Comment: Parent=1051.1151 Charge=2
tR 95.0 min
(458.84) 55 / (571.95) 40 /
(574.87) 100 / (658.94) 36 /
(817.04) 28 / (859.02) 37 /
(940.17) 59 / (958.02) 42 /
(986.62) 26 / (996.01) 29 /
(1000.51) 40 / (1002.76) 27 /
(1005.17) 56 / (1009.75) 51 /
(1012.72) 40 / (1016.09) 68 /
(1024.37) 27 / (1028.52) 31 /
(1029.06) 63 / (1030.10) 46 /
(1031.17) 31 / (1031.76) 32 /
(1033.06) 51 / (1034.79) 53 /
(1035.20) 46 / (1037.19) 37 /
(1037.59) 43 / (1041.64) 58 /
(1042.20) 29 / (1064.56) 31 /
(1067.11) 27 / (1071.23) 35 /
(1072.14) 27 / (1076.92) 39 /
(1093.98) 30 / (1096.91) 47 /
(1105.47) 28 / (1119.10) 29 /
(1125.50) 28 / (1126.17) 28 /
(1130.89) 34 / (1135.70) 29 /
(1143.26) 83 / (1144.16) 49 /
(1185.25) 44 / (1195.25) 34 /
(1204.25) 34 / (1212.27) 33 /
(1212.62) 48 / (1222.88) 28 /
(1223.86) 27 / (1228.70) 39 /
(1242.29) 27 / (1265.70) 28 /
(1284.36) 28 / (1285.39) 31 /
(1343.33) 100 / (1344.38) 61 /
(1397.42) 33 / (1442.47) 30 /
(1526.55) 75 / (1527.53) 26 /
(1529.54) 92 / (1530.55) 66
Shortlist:
1. (tmt)-ASAISVTVLNVIEGPVFR [99%]
PTMs: a TMT 6/10/11-plex tag on the N-terminus
Elemental formula: C93[13C]4H162N23[15N]O27
Calculated monoisotopic mass: 2100.2146 Da
Error: +0.5 ppm
Share of listed intensity explained: 45%
Backbone bonds with an ion: 11 of 17
From protein: Desmoglein-1 (DSG1, Q02413)
Location: 369-386
Measured neutral mass: 2100.216 Da
Stretches of unproven order: A1-A3, G14-R18
What each peak is:
(458.84) 55 b3+ / (571.95) 40 b4+ /
(574.87) 100 y5+ / (658.94) 36 b5+ /
(817.04) 28 y7+ / (859.02) 37 b7+ /
(940.17) 59 b8-H2O+ / (958.02) 42 unknown /
(986.62) 26 unknown / (996.01) 29 unknown /
(1000.51) 40 unknown / (1002.76) 27 unknown /
(1005.17) 56 unknown / (1009.75) 51 unknown /
(1012.72) 40 unknown / (1016.09) 68 unknown /
(1024.37) 27 unknown / (1028.52) 31 unknown /
(1029.06) 63 unknown / (1030.10) 46 unknown /
(1031.17) 31 unknown / (1031.76) 32 unknown /
(1033.06) 51 unknown / (1034.79) 53 unknown /
(1035.20) 46 unknown / (1037.19) 37 unknown /
(1037.59) 43 unknown / (1041.64) 58 p-H2O++ /
(1042.20) 29 unknown / (1064.56) 31 unknown /
(1067.11) 27 unknown / (1071.23) 35 b9+ /
(1072.14) 27 b9+ iso1 / (1076.92) 39 unknown /
(1093.98) 30 unknown / (1096.91) 47 unknown /
(1105.47) 28 unknown / (1119.10) 29 unknown /
(1125.50) 28 unknown / (1126.17) 28 y10-NH3+ /
(1130.89) 34 unknown / (1135.70) 29 unknown /
(1143.26) 83 y10+ / (1144.16) 49 y10+ iso1 /
(1185.25) 44 b10+ / (1195.25) 34 unknown /
(1204.25) 34 unknown / (1212.27) 33 unknown /
(1212.62) 48 unknown / (1222.88) 28 unknown /
(1223.86) 27 unknown / (1228.70) 39 unknown /
(1242.29) 27 y11+ / (1265.70) 28 unknown /
(1284.36) 28 b11+ / (1285.39) 31 unknown /
(1343.33) 100 y12+ / (1344.38) 61 y12+ iso1 /
(1397.42) 33 b12+ / (1442.47) 30 y13+ /
(1526.55) 75 b13+ / (1527.53) 26 b13+ iso1 /
(1529.54) 92 y14+ / (1530.55) 66 y14+ iso1

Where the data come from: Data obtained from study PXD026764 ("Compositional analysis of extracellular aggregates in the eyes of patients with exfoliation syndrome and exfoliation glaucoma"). Material from Homo sapiens was analysed. Recorded for this sample: material: lens capsule; fraction: 40% acetonitrile elution step. The proteins were cleaved with trypsin. Fragmentation was carried out by CID, with Orbitrap Fusion as the instrument. Fragment m/z values are accurate only to about 0.5.